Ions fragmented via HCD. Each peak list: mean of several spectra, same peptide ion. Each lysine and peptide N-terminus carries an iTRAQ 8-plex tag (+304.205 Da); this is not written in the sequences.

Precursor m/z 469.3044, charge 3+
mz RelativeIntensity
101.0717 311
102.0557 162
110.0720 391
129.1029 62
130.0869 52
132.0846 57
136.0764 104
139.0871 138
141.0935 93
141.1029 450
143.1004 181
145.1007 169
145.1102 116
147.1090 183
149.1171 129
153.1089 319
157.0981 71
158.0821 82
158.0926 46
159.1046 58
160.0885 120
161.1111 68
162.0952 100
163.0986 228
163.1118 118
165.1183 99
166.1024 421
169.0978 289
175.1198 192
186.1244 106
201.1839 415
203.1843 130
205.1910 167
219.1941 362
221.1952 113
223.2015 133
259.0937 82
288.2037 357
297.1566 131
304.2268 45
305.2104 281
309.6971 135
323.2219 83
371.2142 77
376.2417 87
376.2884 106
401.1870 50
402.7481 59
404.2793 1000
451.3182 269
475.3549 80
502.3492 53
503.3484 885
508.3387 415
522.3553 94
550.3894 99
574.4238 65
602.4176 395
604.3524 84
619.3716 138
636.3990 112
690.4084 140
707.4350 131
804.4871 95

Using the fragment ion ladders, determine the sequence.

The neutral mass of the precursor (m/z 469.3044, 3+) is 1404.891 Da.

y ions read from the C-terminal end; the starting point is water plus a proton (19.018):
y1 451.3182: +432.3004 = K(+304.21)
y2 508.3387: +57.0205 = G
y3 636.3990: +128.0603 = Q
y4 707.4350: +71.0360 = A
y5 804.4871: +97.0521 = P
Between the last y ion and the whole peptide (MH+): 601.41 = a gap of unknown composition

The b ladder begins at 1.007 (a proton) and is read from the N-terminus:
b1 404.2793: +403.2720 = V with the terminal +304.21
b2 503.3484: +99.0691 = V
b3 602.4176: +99.0692 = V

VVVPAQGK, calculated mass 1404.891 Da, is the peptide that was matched.

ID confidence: 0.99
Peak identities: 101.07 -> imm. Q | 297.16 -> PAQ internal | 305.21 -> tag ion | 376.29 -> a1 | 402.75 -> y5(2+) | 404.28 -> b1 | 451.32 -> y1 | 475.35 -> a2 | 503.35 -> b2 | 508.34 -> y2 | 574.42 -> a3 | 602.42 -> b3 | 619.37 -> y3-NH3 | 636.40 -> y3 | 690.41 -> y4-NH3 | 707.44 -> y4 | 804.49 -> y5